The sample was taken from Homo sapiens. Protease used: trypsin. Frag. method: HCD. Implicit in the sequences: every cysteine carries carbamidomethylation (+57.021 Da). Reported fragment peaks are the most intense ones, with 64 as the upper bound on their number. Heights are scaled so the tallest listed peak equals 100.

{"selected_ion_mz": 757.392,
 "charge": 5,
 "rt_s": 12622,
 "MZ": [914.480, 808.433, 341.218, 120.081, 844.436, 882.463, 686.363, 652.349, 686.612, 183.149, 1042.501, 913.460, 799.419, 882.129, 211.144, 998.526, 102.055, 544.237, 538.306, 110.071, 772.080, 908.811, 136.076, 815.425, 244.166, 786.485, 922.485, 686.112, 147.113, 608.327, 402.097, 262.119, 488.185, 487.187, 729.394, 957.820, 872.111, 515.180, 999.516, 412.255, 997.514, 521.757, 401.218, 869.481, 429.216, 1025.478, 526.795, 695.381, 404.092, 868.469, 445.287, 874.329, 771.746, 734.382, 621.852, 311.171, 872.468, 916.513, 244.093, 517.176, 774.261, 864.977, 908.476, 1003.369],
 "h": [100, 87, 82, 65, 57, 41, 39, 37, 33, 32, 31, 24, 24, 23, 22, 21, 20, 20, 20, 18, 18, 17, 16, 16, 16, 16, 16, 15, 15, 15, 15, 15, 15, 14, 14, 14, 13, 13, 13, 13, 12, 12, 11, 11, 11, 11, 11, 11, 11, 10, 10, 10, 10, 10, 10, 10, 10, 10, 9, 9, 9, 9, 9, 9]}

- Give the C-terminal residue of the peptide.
  Lysine, symbol K.

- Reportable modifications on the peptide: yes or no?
  No modifications to list.

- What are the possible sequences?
  #1 IPMPVNFNEPLSMLQRLTEDLEYHELLDRAAK - 98%

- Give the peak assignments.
  102.055 (imm(E)) | 110.071 (imm(H)) | 120.081 (imm(F)) | 136.076 (imm(Y)) | 147.113 (y1) | 183.149 (a2) | 211.144 (b2) | 244.093 (internal NE) | 262.119 (internal NF) | 311.171 (internal PVN) | 429.216 (internal PLSM) | 445.287 (y4) | 526.795 (y9++) | 538.306 (b5) | 608.327 (y10++) | 652.349 (b6) | 729.394 (y12++) | 771.746 (y19+++) | 772.080 (y19+++ isotope) | 786.485 (y7) | 799.419 (b7) | 815.425 (y20+++) | 844.436 (y21+++) | 882.129 (y22+++) | 882.463 (y22+++ isotope) | 913.460 (b8) | 914.480 (y23+++) | 1025.478 (b9-NH3) | 1042.501 (b9)